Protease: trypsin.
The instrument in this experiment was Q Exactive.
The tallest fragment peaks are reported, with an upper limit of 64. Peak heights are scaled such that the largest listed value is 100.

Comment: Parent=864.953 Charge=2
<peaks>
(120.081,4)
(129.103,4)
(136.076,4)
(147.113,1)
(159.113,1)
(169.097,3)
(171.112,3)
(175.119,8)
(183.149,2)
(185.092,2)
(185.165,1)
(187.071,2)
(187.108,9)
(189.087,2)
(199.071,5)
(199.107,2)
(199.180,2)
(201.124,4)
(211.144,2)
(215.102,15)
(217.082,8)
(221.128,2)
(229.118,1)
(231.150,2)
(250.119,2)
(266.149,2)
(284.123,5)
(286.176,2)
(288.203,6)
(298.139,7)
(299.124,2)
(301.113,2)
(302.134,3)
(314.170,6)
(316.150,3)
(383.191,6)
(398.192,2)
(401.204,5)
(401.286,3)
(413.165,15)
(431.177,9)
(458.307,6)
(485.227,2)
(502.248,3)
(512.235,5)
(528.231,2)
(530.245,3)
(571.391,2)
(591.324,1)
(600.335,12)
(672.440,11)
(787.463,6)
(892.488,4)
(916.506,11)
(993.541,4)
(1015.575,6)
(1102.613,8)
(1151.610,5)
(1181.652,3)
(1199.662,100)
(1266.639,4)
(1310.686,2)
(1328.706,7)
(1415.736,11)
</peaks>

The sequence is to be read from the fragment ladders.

Precursor m/z 864.953 at 2+ works out to 1727.891 Da neutral mass.

Reading the y ions from the C-terminus, with water plus a proton (19.018) as the start:
y1 175.119: +156.101 = R
y2 288.203: +113.084 = L/I
y3 401.286: +113.083 = L/I
y4 458.307: +57.021 = G
y5 571.391: +113.084 = L/I
y6 672.440: +101.049 = T
y7 787.463: +115.023 = D
y8 916.506: +129.043 = E
y9 1015.575: +99.069 = V
y10 1102.613: +87.038 = S
y11 1199.662: +97.049 = P
y12 1328.706: +129.044 = E
y13 1415.736: +87.030 = S
MH+ exceeds the last y ion by 313.16, corresponding to residues left unassigned

b series, read from the N-terminus, starting from a proton (1.007):
b2 215.102: +214.095 = a mass that would fit D + V
b3 314.170: +99.068 = V
b4 401.204: +87.034 = S
b5 530.245: +129.041 = E

So far the sequence reads <214.095>VSEPSVEDTLGLLR, with masses in place of the unread parts. Leu and Ile weigh the same, so both are written L.

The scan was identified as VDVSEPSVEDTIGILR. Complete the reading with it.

VD accounts for the 214.095 gap (calc. 214.095).
Total: 1727.894 Da calculated, 1727.891 Da from the precursor.

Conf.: very high, 99%
Identified fragments:
| m/z | ion |
|---|---|
| 171.112 | internal IG |
| 175.119 | y(1) |
| 185.092 | internal PS |
| 187.108 | a(2) |
| 189.087 | internal SE-28 |
| 199.071 | internal SE-18 |
| 201.124 | internal VE-28 |
| 215.102 | b(2) |
| 217.082 | internal SE |
| 229.118 | internal VE |
| 284.123 | internal DVS-18 |
| 286.176 | a(3) |
| 288.203 | y(2) |
| 298.139 | internal VSE-18 |
| 302.134 | internal DVS |
| 314.170 | b(3) |
| 316.150 | internal VSE |
| 383.191 | b(4)-18 |
| 401.204 | b(4) |
| 401.286 | y(3) |
| 431.177 | internal DVSE |
| 458.307 | y(4) |
| 502.248 | a(5) |
| 512.235 | b(5)-18 |
| 528.231 | internal PSVED |
| 530.245 | b(5) |
| 571.391 | y(5) |
| 591.324 | y(11)-18(2+) |
| 600.335 | y(11)(2+) |
| 672.440 | y(6) |
| 787.463 | y(7) |
| 916.506 | y(8) |
| 1015.575 | y(9) |
| 1102.613 | y(10) |
| 1181.652 | y(11)-18 |
| 1199.662 | y(11) |
| 1310.686 | y(12)-18 |
| 1328.706 | y(12) |
| 1415.736 | y(13) |
Probably mixed in: GENYDGTTGTFADLLR, charge 2, m/z 865.40; its peaks: b(2) 187.071, b(3) 301.113, y(8) 892.488, y(9) 993.541, y(11) 1151.610, y(12) 1266.639